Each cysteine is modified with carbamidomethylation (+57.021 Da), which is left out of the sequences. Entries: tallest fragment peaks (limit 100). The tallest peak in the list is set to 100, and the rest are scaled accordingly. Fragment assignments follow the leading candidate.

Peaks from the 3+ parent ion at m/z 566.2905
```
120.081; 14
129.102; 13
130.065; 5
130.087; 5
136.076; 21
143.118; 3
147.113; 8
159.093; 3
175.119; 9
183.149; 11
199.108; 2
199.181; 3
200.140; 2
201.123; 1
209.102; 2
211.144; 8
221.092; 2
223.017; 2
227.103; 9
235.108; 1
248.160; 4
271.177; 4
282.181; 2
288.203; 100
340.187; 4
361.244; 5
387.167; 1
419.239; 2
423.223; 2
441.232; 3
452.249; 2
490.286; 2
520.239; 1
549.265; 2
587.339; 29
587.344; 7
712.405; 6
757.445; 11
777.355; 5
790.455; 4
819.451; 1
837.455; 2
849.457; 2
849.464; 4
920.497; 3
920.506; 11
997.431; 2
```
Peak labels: 147.113 -> y1 | 248.160 -> y2 | 361.244 -> y3 | 490.286 -> y4 | 587.339 -> y5 | 757.445 -> y7 | 920.506 -> y8 | 520.239 -> b4 | 777.355 -> b6 | 997.431 -> b8 | 129.102 -> y1-H2O | 130.087 -> y1-NH3 | 235.108 -> a2 | 340.187 -> internal LPE | 387.167 -> internal EWA | 441.232 -> internal PELT | 120.081 -> Imm-F | 136.076 -> Imm-Y | 159.093 -> Imm-W
Possible sequences: {"FDKEWAYGLPELTK": 0.99}
Modifications: none | Molecular formula: C81H117N17O23 | Calculated mass: 1695.8508 Da | Precursor mass error: -0.7 ppm | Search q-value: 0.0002 | Organism: Verticillium dahliae | Precursor neutral mass: 1695.850 Da

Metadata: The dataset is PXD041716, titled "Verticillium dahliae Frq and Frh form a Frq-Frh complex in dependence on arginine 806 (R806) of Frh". Sample: Verticillium dahliae JR2. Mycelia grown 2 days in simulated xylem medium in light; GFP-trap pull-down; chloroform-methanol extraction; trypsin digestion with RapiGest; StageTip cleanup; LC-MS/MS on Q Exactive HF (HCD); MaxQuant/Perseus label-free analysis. The sample: strain: JR2; material: mycelium; medium: simulated xylem medium; time: 2 days; extract: GFP pull-down eluate. The protease used was trypsin. Analysis was carried out on Q Exactive HF. Note that fragments of known charge are reported as if singly charged.